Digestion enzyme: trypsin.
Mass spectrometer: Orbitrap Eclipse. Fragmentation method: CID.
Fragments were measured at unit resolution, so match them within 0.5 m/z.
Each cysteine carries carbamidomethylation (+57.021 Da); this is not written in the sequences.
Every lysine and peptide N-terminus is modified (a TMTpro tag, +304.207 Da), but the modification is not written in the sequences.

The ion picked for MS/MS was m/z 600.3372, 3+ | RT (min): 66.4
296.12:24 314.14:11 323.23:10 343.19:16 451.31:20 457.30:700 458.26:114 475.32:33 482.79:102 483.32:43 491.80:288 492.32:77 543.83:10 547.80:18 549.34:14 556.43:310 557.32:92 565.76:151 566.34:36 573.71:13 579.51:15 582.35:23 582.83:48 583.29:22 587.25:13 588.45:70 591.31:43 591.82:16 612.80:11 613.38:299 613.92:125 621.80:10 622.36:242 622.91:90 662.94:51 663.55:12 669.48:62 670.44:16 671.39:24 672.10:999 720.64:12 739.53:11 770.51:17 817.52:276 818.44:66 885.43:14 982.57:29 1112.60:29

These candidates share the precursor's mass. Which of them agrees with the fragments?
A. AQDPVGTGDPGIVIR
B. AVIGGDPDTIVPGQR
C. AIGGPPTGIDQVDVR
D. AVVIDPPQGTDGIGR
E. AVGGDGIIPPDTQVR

B

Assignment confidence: 0.99
Fragment matches: 457.30: y4, 458.26: y4 iso1, 475.32: b2, 482.79: y9-H2O^2, 491.80: y9^2, 556.43: y5, 557.32: y5 iso1, 565.76: b9^2, 588.45: b3, 613.38: b10-H2O^2, 622.36: b10^2, 669.48: y6, 670.44: y6 iso1, 672.10: b11^2, 770.51: y7, 817.52: b6, 818.44: b6 iso1, 982.57: y9, 1112.60: b9-H2O